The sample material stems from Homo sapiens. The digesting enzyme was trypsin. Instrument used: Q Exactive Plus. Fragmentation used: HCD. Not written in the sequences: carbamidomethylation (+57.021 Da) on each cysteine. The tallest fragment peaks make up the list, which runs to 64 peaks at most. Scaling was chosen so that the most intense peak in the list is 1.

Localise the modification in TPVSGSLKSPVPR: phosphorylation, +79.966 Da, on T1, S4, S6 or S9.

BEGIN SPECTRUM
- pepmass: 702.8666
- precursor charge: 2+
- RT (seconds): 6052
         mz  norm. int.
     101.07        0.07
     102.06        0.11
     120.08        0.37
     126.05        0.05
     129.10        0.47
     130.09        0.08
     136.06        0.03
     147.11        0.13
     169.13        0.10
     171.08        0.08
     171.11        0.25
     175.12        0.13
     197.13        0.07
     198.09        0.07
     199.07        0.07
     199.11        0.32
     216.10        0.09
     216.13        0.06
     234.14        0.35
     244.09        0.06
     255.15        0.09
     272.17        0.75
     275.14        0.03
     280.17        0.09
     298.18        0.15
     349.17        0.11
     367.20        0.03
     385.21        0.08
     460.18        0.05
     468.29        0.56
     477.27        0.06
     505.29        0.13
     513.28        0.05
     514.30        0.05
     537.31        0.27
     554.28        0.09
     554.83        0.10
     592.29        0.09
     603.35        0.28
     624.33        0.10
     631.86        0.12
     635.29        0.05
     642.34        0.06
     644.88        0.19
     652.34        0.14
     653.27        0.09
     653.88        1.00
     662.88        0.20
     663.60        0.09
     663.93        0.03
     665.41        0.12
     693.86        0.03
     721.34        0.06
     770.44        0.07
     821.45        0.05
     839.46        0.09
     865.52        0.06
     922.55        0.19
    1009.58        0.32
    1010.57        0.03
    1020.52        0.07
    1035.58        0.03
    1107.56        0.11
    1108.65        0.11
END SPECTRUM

For y5 at 635.29, b7 at 642.34 and b8 at 770.44, S9 gives a match and placement on S6 gives none. The evidence from b4 at 385.21, b8 at 770.44 and y9 at 1020.52 fits S9 and not S4. Putting the modification on S9 matches b2 at 199.11, b3 at 298.18 and y12^2 at 652.34; putting it on T1 does not. The modification is located at S9, i.e. TPVSGSLKS(ph)PVPR.

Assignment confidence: confident, 99%
Peak labels: 169.13 = int. PV-CO, 171.11 = a2, 175.12 = y1, 197.13 = int. PV, 199.11 = b2, 255.15 = y2-NH3, 272.17 = y2, 280.17 = b3-H2O, 298.18 = b3, 367.20 = b4-H2O, 385.21 = b4, 468.29 = y4, 505.29 = y10-H3PO4^2, 537.31 = y5-H3PO4, 554.28 = y10^2, 603.35 = y12-H3PO4^2, 624.33 = b7-H2O, 635.29 = y5, 642.34 = b7, 652.34 = y12^2, 653.88 = prec-H3PO4^2, 665.41 = y6-H3PO4, 693.86 = prec-H2O^2, 770.44 = b8, 839.46 = b9-H3PO4, 865.52 = y8-H3PO4, 922.55 = y9-H3PO4, 1009.58 = y10-H3PO4, 1020.52 = y9, 1035.58 = b11-H3PO4, 1107.56 = y10, 1108.65 = y11-H3PO4